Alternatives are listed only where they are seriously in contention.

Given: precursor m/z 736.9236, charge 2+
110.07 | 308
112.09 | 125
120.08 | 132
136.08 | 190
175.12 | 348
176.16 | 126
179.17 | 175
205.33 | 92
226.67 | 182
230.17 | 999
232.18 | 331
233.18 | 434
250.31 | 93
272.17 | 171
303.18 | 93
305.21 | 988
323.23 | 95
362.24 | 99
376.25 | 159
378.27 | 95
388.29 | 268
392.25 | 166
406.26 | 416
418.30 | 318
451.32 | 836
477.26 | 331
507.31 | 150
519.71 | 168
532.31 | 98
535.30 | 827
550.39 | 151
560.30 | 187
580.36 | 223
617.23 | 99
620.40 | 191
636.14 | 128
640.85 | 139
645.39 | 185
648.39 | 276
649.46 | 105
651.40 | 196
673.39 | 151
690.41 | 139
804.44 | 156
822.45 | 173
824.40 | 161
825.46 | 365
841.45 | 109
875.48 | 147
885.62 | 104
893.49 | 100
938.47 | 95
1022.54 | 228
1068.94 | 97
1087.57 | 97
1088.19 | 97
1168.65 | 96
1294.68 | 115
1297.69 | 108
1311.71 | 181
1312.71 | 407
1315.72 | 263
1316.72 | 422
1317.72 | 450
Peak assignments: cleaved tag at 305.21, a1 at 378.27, b1 at 406.26, y1 at 451.32, a2 at 507.31, b2 at 535.30, y2 at 580.36, a3 at 620.40, b3 at 648.39, y3 at 651.40, b5-H2O at 804.44, b5 at 822.45, y5 at 825.46, b6-H2O at 875.48, b6 at 893.49, b7 at 1022.54
Plausible peptides:
1) [TMTpro]-TEISSAEK[TMTpro] [99%]
Modifications: a TMTpro tag on the N-terminus and a TMTpro tag on K8; Elemental formula: C51[13C]14H111N11[15N]4O22; Monoisotopic mass: 1471.8379 Da; Error: -3.6 ppm; Bonds covered: 6 of 7; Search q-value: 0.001; Observed mass: 1471.833 Da; Specificity: one end was not made by the enzyme; Order taken from the database: none

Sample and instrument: Organism(s): Homo sapiens. Protein cleavage by trypsin. Acquisition: HCD on Orbitrap Exploris 480.